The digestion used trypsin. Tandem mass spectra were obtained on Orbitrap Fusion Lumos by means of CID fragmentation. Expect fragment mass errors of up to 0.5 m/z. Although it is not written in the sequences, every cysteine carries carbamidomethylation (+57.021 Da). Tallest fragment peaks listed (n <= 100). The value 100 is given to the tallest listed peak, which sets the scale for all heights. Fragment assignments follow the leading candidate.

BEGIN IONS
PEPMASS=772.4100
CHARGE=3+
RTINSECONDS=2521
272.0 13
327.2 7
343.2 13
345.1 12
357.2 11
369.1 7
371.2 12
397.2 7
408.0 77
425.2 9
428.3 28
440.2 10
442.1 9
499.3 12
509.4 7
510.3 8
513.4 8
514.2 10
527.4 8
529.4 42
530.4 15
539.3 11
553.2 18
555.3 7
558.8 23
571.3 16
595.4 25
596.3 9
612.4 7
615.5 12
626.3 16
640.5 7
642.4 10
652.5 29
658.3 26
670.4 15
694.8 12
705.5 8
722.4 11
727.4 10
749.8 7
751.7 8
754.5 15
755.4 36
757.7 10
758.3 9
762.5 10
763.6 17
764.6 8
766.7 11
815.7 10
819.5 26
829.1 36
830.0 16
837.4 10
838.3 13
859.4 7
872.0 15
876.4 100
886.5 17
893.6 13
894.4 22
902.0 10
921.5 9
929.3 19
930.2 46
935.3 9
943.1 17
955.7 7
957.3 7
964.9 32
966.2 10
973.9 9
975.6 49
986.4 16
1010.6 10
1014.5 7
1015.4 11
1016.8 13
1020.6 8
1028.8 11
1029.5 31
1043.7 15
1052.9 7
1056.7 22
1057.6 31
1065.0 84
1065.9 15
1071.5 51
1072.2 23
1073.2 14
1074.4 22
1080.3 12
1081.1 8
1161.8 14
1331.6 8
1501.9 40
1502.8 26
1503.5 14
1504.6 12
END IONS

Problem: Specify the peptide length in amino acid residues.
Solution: It contains 21 residues.

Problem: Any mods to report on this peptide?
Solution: No modification to report.

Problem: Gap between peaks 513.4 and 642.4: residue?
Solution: That is a gap of 129.0, so it matches glutamate (E) (residue mass 129.0).

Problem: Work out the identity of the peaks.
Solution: 345.1 is y(3) | 529.4 is y(5) | 658.3 is y(6) | 408.0 is y(7) 2+ | 595.4 is y(10) 2+ | 837.4 is y(14) 2+ | 558.8 is y(14) 3+ | 902.0 is y(15) 2+ | 371.2 is b(4) | 442.1 is b(5) | 513.4 is b(6) | 642.4 is b(7) | 1501.9 is b(14) | 751.7 is b(14) 2+ | 894.4 is b(16) 2+ | 986.4 is b(18) 2+ | 1014.5 is b(19) 2+ | 1071.5 is b(20) 2+ | 327.2 is y(3)-H2O | 440.2 is y(4)-H2O | 640.5 is y(6)-H2O | 766.7 is prec-H2O 3+ | 530.4 is y(5) iso1 | 1502.8 is b(14) iso1

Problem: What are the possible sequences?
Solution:
1) AVAEAAETLNRYPDREALGLR (99%)

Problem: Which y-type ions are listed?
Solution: y3, y5, y6, y7, y10, y14 and y15.

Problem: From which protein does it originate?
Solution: Histidinol-phosphate aminotransferase (hisC, U1F2A1), residues 63 to 83.

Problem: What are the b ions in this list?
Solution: b4, b5, b6, b7, b14, b16, b18, b19 and b20.